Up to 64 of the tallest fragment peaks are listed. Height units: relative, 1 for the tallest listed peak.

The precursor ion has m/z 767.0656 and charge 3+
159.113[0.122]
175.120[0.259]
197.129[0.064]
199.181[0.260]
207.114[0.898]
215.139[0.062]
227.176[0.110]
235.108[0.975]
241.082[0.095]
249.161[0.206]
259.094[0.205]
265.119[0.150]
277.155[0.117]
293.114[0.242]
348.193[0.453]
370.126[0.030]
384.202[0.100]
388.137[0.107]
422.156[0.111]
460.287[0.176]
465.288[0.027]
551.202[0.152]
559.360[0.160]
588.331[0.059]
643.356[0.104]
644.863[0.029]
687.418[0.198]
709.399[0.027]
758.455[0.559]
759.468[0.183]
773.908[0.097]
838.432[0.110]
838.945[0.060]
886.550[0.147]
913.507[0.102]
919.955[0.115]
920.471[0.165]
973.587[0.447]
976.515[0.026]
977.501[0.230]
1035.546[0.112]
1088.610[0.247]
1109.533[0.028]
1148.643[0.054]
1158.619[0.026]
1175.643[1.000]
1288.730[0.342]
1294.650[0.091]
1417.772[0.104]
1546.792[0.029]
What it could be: {"AYLLYEEEISDSKAQVTALR": "99%"}
Modifications: none; Elemental formula: C102H163N25O35; Monoisotopic mass: 2298.1743 Da; Cleavages seen: 16 of 19
Explained peaks: y1 175.12; internal-LL-CO 199.18; a2 207.11; internal-LL 227.18; b2 235.11; internal-EE-H2O 241.08; internal-YL-CO 249.16; internal-EE 259.09; internal-YE-CO 265.12; internal-YL 277.16; internal-YE 293.11; b3 348.19; internal-EEE-H2O 370.13; internal-EEE 388.14; internal-YEE 422.16; y4 460.29; internal-YEEE 551.20; y5 559.36; y11^2+ 588.33; y12^2+ 644.86; y6 687.42; y13^2+ 709.40; y7 758.46; y14^2+ 773.91; y15^2+ 838.43; y8 886.55; y16^2+ 919.96; b16^2+ 920.47; y9 973.59; y17^2+ 976.52; y10 1088.61; y11-NH3 1158.62; y11 1175.64; y12 1288.73; y13 1417.77; y14 1546.79

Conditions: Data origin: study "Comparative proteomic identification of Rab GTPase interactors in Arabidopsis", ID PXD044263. Material from Arabidopsis thaliana was analysed. Conditions of this sample: strain: Col-0; material: roots; treatment: naphthyl acetic acid; dose: 5 µM; time: 3 days after treatment (17 days growth); medium: 0.3x Murashige and Skoog, 1% sucrose, liquid; extract: anti-GFP co-immunoprecipitation of crosslinked microsomes. The sample was digested using trypsin. MS instrument: Q Exactive.